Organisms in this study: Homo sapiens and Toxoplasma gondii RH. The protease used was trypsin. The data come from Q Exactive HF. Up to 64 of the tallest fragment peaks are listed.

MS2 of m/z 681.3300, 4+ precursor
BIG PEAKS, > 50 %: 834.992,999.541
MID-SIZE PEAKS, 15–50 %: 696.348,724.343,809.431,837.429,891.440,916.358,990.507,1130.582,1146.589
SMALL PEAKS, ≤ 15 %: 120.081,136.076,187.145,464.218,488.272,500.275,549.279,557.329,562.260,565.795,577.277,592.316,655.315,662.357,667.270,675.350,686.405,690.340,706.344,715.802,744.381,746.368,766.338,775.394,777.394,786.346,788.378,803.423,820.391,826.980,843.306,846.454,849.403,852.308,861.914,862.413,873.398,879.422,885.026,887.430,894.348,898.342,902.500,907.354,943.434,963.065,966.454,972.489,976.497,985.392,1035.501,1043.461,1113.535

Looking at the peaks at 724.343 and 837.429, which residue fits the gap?
It works out to 113.086, which fits leucine or isoleucine (L/I) (residue mass 113.084).

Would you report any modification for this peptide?
Nope.

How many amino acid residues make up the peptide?
Residue count: 24.

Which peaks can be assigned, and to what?
120.081 immonium F, 136.076 immonium Y, 464.218 y4, 549.279 a5, 577.277 b5, 592.316 y5, 696.348 a6, 724.343 b6, 788.378 y15++, 809.431 a7, 837.429 b7, 861.914 y16++, 862.413 y16++ isotope, 891.440 y8, 972.489 y9-H2O, 990.507 y9, 1146.589 y11

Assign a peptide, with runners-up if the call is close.
RAEGYFIYFEDNAGVVANNKGEMK (very high, 99%)

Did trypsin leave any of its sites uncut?
Missed cleavages: 2; C-terminal to R1 and K20.

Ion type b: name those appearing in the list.
b5, b6 and b7.